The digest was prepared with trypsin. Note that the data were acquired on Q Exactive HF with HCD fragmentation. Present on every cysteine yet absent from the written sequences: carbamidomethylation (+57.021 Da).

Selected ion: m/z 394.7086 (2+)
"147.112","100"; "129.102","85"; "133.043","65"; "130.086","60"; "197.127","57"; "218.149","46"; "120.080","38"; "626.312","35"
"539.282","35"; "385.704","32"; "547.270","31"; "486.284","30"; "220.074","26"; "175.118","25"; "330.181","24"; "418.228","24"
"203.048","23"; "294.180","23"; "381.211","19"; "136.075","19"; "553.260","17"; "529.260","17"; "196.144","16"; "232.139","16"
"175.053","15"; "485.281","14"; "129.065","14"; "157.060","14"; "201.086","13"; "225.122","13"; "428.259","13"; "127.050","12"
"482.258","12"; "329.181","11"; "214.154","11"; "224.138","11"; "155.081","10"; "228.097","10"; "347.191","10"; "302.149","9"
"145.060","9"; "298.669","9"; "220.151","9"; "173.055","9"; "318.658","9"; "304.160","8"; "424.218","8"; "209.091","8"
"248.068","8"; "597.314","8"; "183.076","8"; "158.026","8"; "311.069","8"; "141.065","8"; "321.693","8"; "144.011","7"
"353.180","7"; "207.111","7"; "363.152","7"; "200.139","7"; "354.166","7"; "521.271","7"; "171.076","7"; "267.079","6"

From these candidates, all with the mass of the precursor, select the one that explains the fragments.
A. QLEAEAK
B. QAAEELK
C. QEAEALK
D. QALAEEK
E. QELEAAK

Answer: A
Match counts for b and y ions: 5 for A, 1 for B, 1 for C, 1 for D and 3 for E.

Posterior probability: 0.99
Fragment annotation: 147.112 (y_1); 129.102 (y_1-H2O); 130.086 (y_1-NH3); 218.149 (y_2); 385.704 (parent-H2O++); 547.270 (y_5); 418.228 (y_4); 553.260 (b_5-H2O); 529.260 (y_5-H2O); 225.122 (b_2-NH3); 329.181 (y_3-H2O); 214.154 (a_2); 224.138 (b_2-H2O); 347.191 (y_3); 424.218 (b_4-H2O); 353.180 (b_3-H2O); 200.139 (y_2-H2O); 354.166 (b_3-NH3)